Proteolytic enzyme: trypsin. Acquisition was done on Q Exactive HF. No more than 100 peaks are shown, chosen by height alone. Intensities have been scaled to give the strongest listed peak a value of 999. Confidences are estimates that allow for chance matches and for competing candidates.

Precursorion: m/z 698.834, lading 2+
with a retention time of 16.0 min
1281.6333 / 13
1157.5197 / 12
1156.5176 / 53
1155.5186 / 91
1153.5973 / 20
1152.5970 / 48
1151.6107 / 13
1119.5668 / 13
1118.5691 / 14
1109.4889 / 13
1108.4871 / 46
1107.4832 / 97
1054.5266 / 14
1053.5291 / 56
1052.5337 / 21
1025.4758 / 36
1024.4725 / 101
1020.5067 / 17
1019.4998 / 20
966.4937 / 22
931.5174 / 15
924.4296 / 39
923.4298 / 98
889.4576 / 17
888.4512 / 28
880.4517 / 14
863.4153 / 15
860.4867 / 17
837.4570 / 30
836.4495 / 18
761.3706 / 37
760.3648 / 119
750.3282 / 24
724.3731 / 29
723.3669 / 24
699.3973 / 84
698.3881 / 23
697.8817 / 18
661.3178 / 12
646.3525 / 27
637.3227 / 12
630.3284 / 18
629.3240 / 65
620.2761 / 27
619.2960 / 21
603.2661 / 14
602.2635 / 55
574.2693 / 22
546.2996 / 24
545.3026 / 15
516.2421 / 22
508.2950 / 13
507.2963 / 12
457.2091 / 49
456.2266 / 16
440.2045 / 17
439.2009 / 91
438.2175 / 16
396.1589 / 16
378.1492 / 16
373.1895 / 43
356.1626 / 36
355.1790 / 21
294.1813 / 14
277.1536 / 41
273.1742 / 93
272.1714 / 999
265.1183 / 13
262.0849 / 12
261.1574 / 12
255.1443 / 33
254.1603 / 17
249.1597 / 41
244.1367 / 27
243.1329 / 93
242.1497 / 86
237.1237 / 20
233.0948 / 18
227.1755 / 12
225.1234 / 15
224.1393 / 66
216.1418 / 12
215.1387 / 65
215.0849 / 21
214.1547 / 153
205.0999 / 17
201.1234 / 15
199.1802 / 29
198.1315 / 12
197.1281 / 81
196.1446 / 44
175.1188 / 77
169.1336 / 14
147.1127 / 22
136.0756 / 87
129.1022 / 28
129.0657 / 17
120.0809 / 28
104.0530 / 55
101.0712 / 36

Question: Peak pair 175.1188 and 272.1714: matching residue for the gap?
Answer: The difference is 97.0526, which corresponds to proline (P), residue mass 97.0528.

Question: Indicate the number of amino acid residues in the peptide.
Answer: Number of residues: 11.

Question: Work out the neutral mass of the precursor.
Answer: Neutral mass = 2 × (m/z − 1.00728) = 1395.653 Da.

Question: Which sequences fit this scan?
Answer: {"QLMTYMIEDPR": 0.99}

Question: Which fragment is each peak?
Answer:
ion	m/z
a_1	101.0712
imm M	104.0530
imm Y	136.0756
y_1	175.1188
MT-CO internal	205.0999
a_2	214.1547
MT-H2O internal	215.0849
IE-CO internal	215.1387
IE-CO internal 13C	216.1418
b_2-H2O	224.1393
b_2-NH3	225.1234
MT internal	233.0948
TY-CO internal	237.1237
b_2	242.1497
IE internal	243.1329
IE internal 13C	244.1367
y_2-H2O	254.1603
y_2-NH3	255.1443
TY internal	265.1183
y_2	272.1714
y_2 13C	273.1742
b_3-H2O	355.1790
b_3-NH3	356.1626
b_3	373.1895
MTY-H2O internal	378.1492
MTY internal	396.1589
b_4-H2O	456.2266
b_4-NH3	457.2091
y_4	516.2421
b_5-H2O	619.2960
b_5-NH3	620.2761
y_5	629.3240
y_5 13C	630.3284
b_6-H2O	750.3282
y_6	760.3648
y_6 13C	761.3706
b_7-H2O	863.4153
y_7	923.4298
y_7 13C	924.4296
y_8	1024.4725
y_8 13C	1025.4758
b_9-H2O	1107.4832
b_9-H2O 13C	1108.4871
b_9-H2O 13C2	1109.4889
y_9	1155.5186
y_9 13C	1156.5176
y_9 13C2	1157.5197

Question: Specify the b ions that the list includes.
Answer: b2 and b3.

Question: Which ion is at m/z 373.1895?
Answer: The signal at m/z 373.1895 is annotated b_3: the first 3 residues (QLM), charge 1+.

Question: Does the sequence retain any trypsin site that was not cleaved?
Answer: No.